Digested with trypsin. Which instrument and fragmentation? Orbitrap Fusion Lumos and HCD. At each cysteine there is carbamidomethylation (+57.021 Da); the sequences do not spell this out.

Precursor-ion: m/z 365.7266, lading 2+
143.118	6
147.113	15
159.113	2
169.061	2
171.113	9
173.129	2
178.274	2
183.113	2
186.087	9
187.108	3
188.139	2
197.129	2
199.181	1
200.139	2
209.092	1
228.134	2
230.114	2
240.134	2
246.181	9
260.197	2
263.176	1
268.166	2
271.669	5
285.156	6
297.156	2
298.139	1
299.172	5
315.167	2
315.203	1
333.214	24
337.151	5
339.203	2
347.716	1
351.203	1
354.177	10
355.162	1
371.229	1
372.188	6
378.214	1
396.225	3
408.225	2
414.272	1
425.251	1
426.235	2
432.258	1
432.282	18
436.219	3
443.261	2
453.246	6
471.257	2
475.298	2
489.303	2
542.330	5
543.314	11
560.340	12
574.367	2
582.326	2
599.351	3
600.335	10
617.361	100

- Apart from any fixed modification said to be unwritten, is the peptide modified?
  None.

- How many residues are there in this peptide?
  It contains 7 residues.

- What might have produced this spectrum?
  * LGQVSVK | highly likely, 95%

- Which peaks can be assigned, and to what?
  {"143.118": "a2", "147.113": "y1", "159.113": "VS-CO internal", "171.113": "b2", "186.087": "GQ internal", "187.108": "VS internal", "200.139": "QV-CO internal", "228.134": "QV internal", "246.181": "y2", "271.669": "y5-H2O²⁺", "285.156": "GQV internal", "297.156": "QVS-H2O internal", "299.172": "b3", "315.167": "QVS internal", "315.203": "y3-H2O", "333.214": "y3", "372.188": "GQVS internal", "414.272": "y4-H2O", "432.282": "y4", "542.330": "y5-H2O", "543.314": "y5-NH3", "560.340": "y5", "599.351": "y6-H2O", "600.335": "y6-NH3", "617.361": "y6"}